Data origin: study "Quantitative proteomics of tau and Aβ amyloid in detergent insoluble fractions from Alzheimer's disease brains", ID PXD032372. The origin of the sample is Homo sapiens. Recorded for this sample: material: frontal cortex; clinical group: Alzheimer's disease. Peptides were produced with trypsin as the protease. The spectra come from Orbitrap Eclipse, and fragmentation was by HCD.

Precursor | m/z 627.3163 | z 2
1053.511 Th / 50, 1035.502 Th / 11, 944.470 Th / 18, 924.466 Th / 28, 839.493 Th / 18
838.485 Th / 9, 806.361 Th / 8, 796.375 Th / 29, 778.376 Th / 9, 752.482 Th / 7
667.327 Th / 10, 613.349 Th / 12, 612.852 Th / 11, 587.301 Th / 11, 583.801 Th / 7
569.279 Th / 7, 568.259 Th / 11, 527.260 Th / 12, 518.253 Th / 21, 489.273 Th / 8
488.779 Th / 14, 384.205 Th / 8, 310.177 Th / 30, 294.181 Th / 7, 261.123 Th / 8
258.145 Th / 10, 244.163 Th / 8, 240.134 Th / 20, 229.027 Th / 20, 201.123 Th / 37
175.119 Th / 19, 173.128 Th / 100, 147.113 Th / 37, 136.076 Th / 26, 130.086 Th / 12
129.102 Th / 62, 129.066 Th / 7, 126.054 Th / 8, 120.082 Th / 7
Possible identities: {"SIEKEVEEYK": "more likely than not", "SLEKEVEEYK": "less likely"}
These differ only by I and L, which have the same mass.
Precursor neutral mass: 1252.618 Da
Ions assigned, assuming the first:
1053.511 Th / 50 (y8), 1035.502 Th / 11 (y8-H2O), 944.470 Th / 18 (b8), 924.466 Th / 28 (y7), 839.493 Th / 18 (none)
838.485 Th / 9 (none), 806.361 Th / 8 (none), 796.375 Th / 29 (y6), 778.376 Th / 9 (none), 752.482 Th / 7 (none)
667.327 Th / 10 (y5), 613.349 Th / 12 (none), 612.852 Th / 11 (none), 587.301 Th / 11 (b5), 583.801 Th / 7 (y9++)
569.279 Th / 7 (none), 568.259 Th / 11 (y4), 527.260 Th / 12 (y8++), 518.253 Th / 21 (y8-H2O++), 489.273 Th / 8 (none)
488.779 Th / 14 (none), 384.205 Th / 8 (none), 310.177 Th / 30 (y2), 294.181 Th / 7 (none), 261.123 Th / 8 (none)
258.145 Th / 10 (internal-EK), 244.163 Th / 8 (none), 240.134 Th / 20 (internal-EK-H2O), 229.027 Th / 20 (none), 201.123 Th / 37 (b2)
175.119 Th / 19 (none), 173.128 Th / 100 (a2), 147.113 Th / 37 (y1), 136.076 Th / 26 (imm Y), 130.086 Th / 12 (y1-NH3)
129.102 Th / 62 (y1-H2O), 129.066 Th / 7 (none), 126.054 Th / 8 (none), 120.082 Th / 7 (none)